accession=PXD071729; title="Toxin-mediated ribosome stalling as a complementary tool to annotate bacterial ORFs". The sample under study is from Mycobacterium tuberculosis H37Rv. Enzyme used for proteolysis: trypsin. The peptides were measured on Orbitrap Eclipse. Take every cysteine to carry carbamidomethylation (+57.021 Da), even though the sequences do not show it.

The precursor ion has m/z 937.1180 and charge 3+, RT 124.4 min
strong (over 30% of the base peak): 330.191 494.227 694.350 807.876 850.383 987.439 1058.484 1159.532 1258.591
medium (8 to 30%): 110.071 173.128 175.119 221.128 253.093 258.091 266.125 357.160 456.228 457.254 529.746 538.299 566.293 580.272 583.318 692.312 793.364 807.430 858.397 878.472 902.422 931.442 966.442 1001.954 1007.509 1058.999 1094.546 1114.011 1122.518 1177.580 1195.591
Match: SLIDHQLAESTPCVVTAHGTTCQQR
Match probability: 99%
Modifications: only the fixed ones
Chemical formula: C115H189N37O41S2
Precursor mass error: +1.4 ppm
Intensity explained: 84%
Bond coverage: 15 of 24
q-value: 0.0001
Protein match: Probable uroporphyrin-III C-methyltransferase HemD (Uroporphyrinogen III methylase) (Urogen III methylase) (SUMT) (Urogen III methylase) (UROM) (hemD, Q6MX34)
Taxon: Mycobacterium tuberculosis
Annotation: {"850.383": "y7", "987.439": "y8", "1159.532": "y10", "1058.484": "y9", "807.876": "y14²⁺", "494.227": "y8²⁺", "694.350": "b6", "1258.591": "y11", "1001.954": "y18²⁺", "807.430": "b7", "1007.509": "b9", "1177.580": "b11-H2O", "566.293": "b5", "1195.591": "b11", "878.472": "b8", "110.071": "H immonium", "357.160": "int(PCV)", "931.442": "precursor-NH3³⁺", "793.364": "y6", "258.091": "int(PC)", "966.442": "y17²⁺", "580.272": "y10²⁺", "456.228": "int(PCVV)", "173.128": "a2", "538.299": "a5", "858.397": "y15²⁺", "175.119": "y1", "253.093": "int(DH)", "1094.546": "b10", "1114.011": "y20-NH3²⁺", "529.746": "y9²⁺", "692.312": "y5", "1122.518": "y20²⁺", "266.125": "int(HQ)"}